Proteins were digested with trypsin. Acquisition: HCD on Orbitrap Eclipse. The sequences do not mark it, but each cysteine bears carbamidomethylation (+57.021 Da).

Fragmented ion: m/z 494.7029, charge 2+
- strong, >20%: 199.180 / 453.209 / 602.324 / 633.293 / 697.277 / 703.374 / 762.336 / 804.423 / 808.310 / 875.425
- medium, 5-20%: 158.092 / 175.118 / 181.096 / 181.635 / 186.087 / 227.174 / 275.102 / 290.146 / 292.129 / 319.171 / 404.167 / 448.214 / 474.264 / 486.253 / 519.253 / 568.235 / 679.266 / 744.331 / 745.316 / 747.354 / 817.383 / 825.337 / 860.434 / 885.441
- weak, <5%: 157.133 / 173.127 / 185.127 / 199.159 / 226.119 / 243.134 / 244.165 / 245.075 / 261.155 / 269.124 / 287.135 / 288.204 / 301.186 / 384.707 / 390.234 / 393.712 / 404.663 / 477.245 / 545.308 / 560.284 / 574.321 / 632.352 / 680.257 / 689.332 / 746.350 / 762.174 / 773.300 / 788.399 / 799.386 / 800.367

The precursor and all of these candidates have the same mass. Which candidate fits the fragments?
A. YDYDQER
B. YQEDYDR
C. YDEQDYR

Pick B, YQEDYDR.

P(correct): 0.99
Matched peaks:
158.092  y1-NH3
175.118  y1
275.102  b2-NH3
290.146  y2
292.129  b2
404.167  y6-H2O(2+)
404.663  y6-NH3(2+)
453.209  y3
568.235  y4
679.266  y5-H2O
680.257  y5-NH3
697.277  y5
808.310  y6-NH3
825.337  y6
Probably co-isolated: NATTGAGELR (2+, m/z 495.25): b2 186.087, b3 287.135, y2 288.204, y4 474.264, y6 602.324, y7 703.374, y8 804.423